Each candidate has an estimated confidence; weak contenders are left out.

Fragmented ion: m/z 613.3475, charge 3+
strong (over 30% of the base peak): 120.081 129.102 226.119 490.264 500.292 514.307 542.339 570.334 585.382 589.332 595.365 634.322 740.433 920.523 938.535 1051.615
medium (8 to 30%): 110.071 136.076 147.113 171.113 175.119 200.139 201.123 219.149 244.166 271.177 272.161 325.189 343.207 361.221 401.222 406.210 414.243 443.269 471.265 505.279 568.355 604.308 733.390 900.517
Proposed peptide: none found
Observed mass: 1837.021 Da

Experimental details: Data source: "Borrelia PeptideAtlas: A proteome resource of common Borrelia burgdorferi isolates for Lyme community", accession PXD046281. Organism(s): Borreliella burgdorferi. The sample: run type: fraction series; strain: B31-5A4; extract: total proteome, high pH reversed-phase fractionation; fraction: fraction 9.